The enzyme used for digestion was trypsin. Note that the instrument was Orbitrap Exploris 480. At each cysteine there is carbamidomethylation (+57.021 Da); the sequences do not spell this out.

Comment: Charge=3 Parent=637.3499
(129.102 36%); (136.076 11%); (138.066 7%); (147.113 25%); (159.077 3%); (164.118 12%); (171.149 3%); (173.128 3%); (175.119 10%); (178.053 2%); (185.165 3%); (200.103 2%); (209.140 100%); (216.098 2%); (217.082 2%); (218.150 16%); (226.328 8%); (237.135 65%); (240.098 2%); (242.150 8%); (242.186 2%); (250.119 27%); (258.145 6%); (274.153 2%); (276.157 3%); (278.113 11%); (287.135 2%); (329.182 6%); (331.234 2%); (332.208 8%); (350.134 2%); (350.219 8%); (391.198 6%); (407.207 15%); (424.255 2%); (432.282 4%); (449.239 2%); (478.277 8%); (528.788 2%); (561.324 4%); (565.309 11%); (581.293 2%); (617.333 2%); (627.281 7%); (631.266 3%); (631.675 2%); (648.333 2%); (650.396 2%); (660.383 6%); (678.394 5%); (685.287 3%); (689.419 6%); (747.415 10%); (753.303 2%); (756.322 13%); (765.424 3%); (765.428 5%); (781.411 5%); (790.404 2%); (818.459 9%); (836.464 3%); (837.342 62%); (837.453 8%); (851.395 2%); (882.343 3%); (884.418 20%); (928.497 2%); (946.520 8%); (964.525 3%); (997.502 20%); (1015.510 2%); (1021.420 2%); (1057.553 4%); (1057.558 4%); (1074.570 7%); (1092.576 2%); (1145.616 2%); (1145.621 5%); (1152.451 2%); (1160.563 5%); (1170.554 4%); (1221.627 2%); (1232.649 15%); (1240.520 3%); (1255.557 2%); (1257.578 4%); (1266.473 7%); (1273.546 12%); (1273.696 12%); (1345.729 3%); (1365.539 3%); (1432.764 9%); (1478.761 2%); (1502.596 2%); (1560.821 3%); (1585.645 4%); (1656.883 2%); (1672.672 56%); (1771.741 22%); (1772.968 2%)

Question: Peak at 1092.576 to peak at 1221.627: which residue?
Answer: The residue mass of glutamate (E) is 129.043, which matches the gap of 129.051.

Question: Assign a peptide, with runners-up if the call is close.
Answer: HVIQSISAQQEKETIAK
Probability correct: 99%
Not ruled out: -

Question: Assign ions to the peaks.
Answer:
mz,ion
129.10,y1-H2O
147.11,y1
159.08,internal SA
200.10,internal AQ
209.14,a2
216.10,internal QS
218.15,y2
237.14,b2
242.15,internal IQ
258.15,internal EK
274.15,b5-H2O 2+
287.14,internal SAQ
329.18,internal IQS
331.23,y3
332.21,b3-H2O
350.22,b3
432.28,y4
478.28,b4
528.79,y9-H2O 2+
561.32,y5
565.31,b5
631.68,p-NH3 3+
650.40,a6
660.38,b6-H2O
678.39,b6
689.42,y6
747.42,b7-H2O
765.42,b7
790.40,b14 2+
818.46,y7
836.46,b8
837.45,y15 2+
946.52,y8
964.53,b9
1057.55,y9-NH3
1074.57,y9
1092.58,b10
1145.62,y10
1221.63,b11
1232.65,y11
1345.73,y12
1432.76,y13
1478.76,b13
1560.82,y14
1656.88,y15-NH3
1772.97,y16
Looks chimeric with: HVSSEEAMRECADMTR (3+), giving y1 175.12, y3 407.21, y6 753.30, y7 882.34, y10 1240.52, b13 1502.60, y13 1585.65, y14 1672.67, y15 1771.74